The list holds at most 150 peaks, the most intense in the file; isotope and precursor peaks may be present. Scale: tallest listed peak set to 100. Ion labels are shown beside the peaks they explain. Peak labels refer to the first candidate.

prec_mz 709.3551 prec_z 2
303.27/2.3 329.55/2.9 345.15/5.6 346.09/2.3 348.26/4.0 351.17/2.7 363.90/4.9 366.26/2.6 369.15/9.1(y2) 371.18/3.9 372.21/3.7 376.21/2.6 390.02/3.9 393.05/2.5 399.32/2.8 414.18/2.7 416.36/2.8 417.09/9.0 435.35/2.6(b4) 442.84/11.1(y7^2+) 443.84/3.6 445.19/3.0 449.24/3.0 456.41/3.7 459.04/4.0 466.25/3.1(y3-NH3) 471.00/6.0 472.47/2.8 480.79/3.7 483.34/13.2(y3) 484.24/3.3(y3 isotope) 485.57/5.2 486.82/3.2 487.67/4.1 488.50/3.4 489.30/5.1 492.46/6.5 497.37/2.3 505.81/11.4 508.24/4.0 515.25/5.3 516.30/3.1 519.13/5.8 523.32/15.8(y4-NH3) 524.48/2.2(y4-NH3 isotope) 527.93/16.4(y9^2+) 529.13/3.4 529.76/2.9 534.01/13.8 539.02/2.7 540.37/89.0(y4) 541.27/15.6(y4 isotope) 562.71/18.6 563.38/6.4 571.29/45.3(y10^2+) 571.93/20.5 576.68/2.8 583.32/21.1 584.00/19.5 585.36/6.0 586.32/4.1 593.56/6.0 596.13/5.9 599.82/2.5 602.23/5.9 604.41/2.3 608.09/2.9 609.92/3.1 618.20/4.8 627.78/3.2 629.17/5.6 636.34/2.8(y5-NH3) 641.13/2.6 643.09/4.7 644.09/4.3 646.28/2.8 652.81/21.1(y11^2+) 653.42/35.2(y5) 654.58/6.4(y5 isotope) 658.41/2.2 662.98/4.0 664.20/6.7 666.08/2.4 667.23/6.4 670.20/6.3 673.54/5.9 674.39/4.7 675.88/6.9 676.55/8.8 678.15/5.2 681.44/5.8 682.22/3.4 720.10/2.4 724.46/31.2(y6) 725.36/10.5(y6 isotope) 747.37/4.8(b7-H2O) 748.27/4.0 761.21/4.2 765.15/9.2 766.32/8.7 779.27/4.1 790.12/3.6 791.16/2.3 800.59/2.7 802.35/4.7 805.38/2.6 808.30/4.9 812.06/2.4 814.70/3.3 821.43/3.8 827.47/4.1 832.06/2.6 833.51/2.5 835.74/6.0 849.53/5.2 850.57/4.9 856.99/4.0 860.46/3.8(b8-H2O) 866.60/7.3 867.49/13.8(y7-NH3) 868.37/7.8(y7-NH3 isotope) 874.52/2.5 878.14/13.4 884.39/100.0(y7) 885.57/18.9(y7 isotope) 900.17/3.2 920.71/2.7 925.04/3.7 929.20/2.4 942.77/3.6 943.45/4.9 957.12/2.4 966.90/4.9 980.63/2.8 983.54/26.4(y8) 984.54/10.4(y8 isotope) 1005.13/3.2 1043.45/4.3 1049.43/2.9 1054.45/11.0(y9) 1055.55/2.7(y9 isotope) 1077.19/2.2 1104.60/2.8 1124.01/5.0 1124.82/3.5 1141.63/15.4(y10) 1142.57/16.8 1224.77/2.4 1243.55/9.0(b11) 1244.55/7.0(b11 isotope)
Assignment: LYSAVC[+57.0215]ALGNH[+57.0215]R (75%) or anything else (25%)
Precursor neutral mass: 1416.696 Da

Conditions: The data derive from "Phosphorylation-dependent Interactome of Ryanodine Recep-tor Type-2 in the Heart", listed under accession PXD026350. This sample is of Mus musculus origin. Sample details: material: heart ventricle lysate. The protease used was trypsin. Instrument = LTQ Orbitrap Discovery; fragmentation = CID. MS2 resolution: low (0.5 m/z tolerance).